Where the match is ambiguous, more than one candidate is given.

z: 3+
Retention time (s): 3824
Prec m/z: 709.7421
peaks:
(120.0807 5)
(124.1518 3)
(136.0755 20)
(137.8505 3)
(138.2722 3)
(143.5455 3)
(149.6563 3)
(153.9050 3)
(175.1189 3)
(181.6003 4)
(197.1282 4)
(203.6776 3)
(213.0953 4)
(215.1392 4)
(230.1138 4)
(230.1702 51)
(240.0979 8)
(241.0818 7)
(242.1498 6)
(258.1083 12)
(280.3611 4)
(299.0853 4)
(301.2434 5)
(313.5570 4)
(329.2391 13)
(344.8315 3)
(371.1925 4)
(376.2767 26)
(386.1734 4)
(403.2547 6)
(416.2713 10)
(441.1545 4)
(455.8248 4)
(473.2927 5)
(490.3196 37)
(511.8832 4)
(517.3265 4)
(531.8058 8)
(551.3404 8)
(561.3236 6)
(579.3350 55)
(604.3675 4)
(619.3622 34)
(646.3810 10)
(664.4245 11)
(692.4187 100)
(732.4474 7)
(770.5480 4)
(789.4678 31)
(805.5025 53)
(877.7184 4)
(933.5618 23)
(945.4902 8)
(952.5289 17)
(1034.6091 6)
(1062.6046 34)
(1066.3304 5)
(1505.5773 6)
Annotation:
y1 +K(+229.16) 376.2767
y2 +N 490.3196
y3 +E 619.3622
y4 +I 732.4474
y5 +G 789.4678
y6 +Y 952.5289
b1 +(+229.16)-V 329.2391
b2 +S 416.2713
b3 +Y 579.3350
b4 +L 692.4187
b5 +L 805.5025
b6 +Q 933.5618
b7 +E 1062.6046
y2-NH3 473.2927
b3-H2O 561.3236
a1 301.2434
a3 551.3404
a4 664.4245
a7 1034.6091
int QE-CO 230.1138
int QE-H2O 240.0979
int LQ 242.1498
int QE 258.1083
int LQE 371.1925
Imm-Y 136.0755
whole tag 230.1702
Top candidate: (+229.16)-VSYLLQEIYGIENK(+229.16) (prob. 0.99)
Mods: a TMT 6/10/11-plex tag on the N-terminus and a TMT 6/10/11-plex tag on K14
Theoretical neutral mass: 2126.2029 Da
Share of listed intensity explained: 81%
Backbone bonds with an ion: 13 of 13
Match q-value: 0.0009
Neutral mass: 2126.204 Da
Residues whose order the peaks leave open: none

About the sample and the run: The sample is from Rattus norvegicus. Sample details: material: whole brain. Digestion: trypsin. Instrument: Orbitrap Fusion, HCD.